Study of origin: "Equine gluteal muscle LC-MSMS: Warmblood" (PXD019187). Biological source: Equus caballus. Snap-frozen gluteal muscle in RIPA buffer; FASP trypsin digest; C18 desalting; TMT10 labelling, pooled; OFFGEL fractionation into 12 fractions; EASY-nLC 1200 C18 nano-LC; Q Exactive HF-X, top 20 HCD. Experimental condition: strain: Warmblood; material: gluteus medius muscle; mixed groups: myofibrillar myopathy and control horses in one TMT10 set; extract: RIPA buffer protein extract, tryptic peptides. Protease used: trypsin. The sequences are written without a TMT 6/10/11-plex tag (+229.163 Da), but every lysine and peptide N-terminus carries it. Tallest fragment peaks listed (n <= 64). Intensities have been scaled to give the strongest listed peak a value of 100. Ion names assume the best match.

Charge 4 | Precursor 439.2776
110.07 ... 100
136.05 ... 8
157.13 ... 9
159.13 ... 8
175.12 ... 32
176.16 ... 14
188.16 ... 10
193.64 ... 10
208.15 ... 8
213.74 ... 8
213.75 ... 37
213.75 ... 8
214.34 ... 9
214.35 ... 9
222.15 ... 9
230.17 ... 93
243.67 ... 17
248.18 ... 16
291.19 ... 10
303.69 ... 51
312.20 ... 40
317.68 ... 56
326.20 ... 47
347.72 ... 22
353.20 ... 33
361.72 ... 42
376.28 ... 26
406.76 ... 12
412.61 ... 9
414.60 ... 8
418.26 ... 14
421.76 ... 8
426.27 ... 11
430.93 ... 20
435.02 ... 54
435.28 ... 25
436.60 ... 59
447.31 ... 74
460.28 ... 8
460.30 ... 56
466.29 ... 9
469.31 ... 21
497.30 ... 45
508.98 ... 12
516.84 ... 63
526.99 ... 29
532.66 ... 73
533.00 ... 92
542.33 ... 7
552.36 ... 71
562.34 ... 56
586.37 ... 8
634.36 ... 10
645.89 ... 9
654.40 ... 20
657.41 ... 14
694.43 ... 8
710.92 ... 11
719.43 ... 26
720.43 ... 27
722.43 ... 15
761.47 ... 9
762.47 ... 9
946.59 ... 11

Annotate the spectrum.
376.28 is y1 +K; 447.31 is y2 +A; 562.34 is y3 +D; 460.30 is y4 2+ +K; 516.84 is y5 2+ +I; 552.36 is y6 2+ +A; 193.64 is b1 2+ +R; 222.15 is b2 2+ +G; 326.20 is b4 2+ +AH; 722.43 is b5 +A; 361.72 is b5 2+; 418.26 is b6 2+ +I; 654.40 is b8 2+ +KD; 436.60 is b8 3+; 460.28 is b9 3+ +A; 426.27 is b2-NH3; 497.30 is b3-NH3; 634.36 is b4-NH3; 317.68 is b4-NH3 2+; 353.20 is b5-NH3 2+; 645.89 is b8-NH3 2+; 694.43 is a5; 435.02 is precursor-NH3 4+; 586.37 is int IKD; 657.41 is int AIKD; 110.07 is imm H; 230.17 is intact tag; 435.28 is precursor-NH3 4+ M+1

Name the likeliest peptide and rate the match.
RGAHAIKDAK (confidence 99%)

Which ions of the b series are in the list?
b1, b2, b4, b5, b6, b8 and b9.